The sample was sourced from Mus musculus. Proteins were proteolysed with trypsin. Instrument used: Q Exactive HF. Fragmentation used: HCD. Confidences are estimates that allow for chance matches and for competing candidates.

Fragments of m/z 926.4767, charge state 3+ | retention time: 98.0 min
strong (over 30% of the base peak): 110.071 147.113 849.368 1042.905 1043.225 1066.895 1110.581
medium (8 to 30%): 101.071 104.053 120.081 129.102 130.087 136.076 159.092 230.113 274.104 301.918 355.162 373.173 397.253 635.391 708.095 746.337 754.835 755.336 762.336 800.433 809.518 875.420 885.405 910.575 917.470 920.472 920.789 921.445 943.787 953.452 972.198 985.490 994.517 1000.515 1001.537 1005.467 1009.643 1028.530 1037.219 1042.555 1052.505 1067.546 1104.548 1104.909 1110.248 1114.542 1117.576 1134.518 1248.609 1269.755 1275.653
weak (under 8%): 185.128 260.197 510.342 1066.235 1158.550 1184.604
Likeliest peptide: MPWQNVEHVGDQSPYVTSVILHIK, 0.90
Molecular formula: C126H193N33O36S
Calculated monoisotopic mass: 2776.4007 Da
Mass error: +2.7 ppm
Cleavages seen: 10 of 23
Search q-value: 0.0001
Protein: Vacuolar protein sorting-associated protein 53 homolog (Vps53, Q8CCB4)
Residues: 623-646
Species: Mus musculus
Measured neutral mass: 2776.408 Da
Assigned peaks: y1 (147.113) | y2 (260.197) | y3 (397.253) | y4 (510.342) | y7 (809.518) | y8 (910.575) | y9 (1009.643) | y11 (1269.755) | y11++ (635.391) | y14++ (800.433) | b7 (885.405) | b13++ (754.835) | y1-H2O (129.102) | y1-NH3 (130.087) | parent-H2O+++ (920.472) | parent-NH3+++ (920.789) | imm. Q (101.071) | imm. M (104.053) | imm. H (110.071) | imm. Y (136.076) | imm. W (159.092)